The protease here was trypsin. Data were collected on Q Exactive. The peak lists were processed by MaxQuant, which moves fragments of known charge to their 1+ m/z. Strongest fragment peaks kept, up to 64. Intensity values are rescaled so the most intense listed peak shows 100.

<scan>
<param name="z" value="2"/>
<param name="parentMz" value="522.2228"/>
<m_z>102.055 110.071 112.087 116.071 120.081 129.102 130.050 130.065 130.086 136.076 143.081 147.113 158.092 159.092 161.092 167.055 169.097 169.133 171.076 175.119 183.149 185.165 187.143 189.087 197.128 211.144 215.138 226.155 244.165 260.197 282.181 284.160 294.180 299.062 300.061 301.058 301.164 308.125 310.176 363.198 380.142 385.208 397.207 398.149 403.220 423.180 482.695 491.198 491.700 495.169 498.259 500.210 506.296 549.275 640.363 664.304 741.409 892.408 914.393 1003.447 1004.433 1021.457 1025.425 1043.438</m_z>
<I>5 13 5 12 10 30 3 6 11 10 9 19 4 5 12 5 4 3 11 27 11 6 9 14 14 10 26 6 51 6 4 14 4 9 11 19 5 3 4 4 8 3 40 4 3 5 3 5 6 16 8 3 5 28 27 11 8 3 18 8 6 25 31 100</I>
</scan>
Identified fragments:
175.12	y1 +R
363.20	y3 +ST
549.28	y4 +W
664.30	y5 +D
914.39	y7 +ID[Cation:Na]
380.14	b3 +EID[Cation:Na]
495.17	b4 +D
158.09	y1-NH3
102.06	a1
215.14	a2
1043.44	parent
112.09	immonium R-NH3
159.09	immonium W
Call: EIDDWSTR and a sodium ion in place of a proton (+21.982 Da), position not fixed by the fragments (0.90)